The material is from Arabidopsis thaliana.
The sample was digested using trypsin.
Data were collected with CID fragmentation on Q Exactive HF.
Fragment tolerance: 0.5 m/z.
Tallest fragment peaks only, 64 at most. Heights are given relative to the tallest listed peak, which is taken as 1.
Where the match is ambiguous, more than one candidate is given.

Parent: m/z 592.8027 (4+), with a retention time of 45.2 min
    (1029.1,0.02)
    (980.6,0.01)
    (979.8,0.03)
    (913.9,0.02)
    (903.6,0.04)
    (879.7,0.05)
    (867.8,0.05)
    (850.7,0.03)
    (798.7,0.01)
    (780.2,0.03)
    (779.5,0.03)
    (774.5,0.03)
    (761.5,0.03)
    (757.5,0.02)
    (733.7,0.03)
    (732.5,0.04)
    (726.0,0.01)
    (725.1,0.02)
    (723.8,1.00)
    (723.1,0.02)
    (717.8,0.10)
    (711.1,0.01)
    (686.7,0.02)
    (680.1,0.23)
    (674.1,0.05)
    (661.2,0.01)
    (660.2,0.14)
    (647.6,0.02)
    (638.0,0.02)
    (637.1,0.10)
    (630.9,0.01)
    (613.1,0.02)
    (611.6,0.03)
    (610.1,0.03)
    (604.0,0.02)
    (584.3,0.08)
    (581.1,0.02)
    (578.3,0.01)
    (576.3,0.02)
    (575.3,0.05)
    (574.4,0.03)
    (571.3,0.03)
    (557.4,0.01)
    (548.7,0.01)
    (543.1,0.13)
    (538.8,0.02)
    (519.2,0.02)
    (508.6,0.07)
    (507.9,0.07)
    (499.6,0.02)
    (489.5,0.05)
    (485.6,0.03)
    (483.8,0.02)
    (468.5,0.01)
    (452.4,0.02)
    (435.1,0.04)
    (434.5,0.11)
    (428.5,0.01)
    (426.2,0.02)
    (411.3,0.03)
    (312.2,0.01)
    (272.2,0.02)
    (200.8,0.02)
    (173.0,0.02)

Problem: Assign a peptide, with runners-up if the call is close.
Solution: SLMEANKEFLGRHEDSLVHR
Confidence: 0.99

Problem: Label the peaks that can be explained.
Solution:
411.3,y(3)
611.6,y(5)
660.2,y(11)^2
637.1,y(16)^3
723.8,y(18)^3
774.5,b(7)
903.6,b(8)
879.7,b(15)^2
979.8,b(17)^2
1029.1,b(18)^2
434.5,y(11)-H2O^3
680.1,b(12)-H2O^2 or y(17)^3
717.8,y(18)-H2O^3 or y(18)-NH3^3

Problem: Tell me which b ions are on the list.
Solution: b7, b8, b15, b17 and b18.

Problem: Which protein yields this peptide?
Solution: N-terminal acetyltransferase A complex auxiliary subunit NAA15 (NAA15, Q8VZM1), residues 747 to 766; the same sequence is also encoded elsewhere (other genes: 2).

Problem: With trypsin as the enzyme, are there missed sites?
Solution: Missed sites: 2, after K7 and R12.